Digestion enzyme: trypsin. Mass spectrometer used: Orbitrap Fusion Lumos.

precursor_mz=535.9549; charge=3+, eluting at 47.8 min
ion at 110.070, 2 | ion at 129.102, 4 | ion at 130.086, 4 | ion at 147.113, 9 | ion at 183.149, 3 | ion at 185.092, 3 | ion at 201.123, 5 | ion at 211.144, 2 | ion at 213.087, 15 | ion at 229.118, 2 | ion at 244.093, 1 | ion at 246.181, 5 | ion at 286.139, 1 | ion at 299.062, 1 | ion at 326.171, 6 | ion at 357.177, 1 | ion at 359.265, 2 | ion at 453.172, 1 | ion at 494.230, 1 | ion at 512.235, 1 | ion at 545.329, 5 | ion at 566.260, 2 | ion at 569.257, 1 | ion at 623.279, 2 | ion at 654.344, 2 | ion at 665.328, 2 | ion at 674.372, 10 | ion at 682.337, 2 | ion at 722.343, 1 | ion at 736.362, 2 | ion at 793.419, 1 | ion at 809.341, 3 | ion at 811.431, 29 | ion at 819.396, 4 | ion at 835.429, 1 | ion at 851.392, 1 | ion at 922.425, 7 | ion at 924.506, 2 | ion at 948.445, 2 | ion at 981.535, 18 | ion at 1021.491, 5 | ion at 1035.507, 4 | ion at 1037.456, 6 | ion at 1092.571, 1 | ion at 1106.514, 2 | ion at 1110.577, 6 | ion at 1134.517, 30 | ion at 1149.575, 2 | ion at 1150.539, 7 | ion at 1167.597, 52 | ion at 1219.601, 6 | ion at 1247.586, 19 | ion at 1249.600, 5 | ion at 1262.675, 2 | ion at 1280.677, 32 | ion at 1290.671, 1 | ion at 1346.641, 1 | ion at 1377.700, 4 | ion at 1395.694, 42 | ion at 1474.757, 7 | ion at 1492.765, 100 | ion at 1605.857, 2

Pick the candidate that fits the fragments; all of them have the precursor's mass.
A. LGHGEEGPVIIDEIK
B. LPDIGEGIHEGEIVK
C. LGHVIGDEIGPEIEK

B (LPDIGEGIHEGEIVK). For the b and y ions, the match counts are 5 for A, 16 for B and 2 for C.

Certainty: 99%
Peak assignments: 110.07 -> imm H, 129.10 -> y1-H2O, 130.09 -> y1-NH3, 147.11 -> y1, 183.15 -> a2, 185.09 -> internal PD-CO, 201.12 -> internal DI-CO, 211.14 -> b2, 213.09 -> internal PD, 229.12 -> internal DI, 244.09 -> internal GEG, 246.18 -> y2, 286.14 -> internal DIG, 326.17 -> b3, 357.18 -> internal IGEG, 359.27 -> y3, 453.17 -> internal HEGE, 512.24 -> internal PDIGE, 545.33 -> y5, 569.26 -> internal PDIGEG, 654.34 -> a7, 674.37 -> y6, 682.34 -> b7, 793.42 -> y7-H2O, 811.43 -> y7, 924.51 -> y8, 981.54 -> y9, 1092.57 -> y10-H2O, 1110.58 -> y10, 1167.60 -> y11, 1219.60 -> a12, 1247.59 -> b12, 1262.68 -> y12-H2O, 1280.68 -> y12, 1377.70 -> y13-H2O, 1474.76 -> y14-H2O, 1492.77 -> y14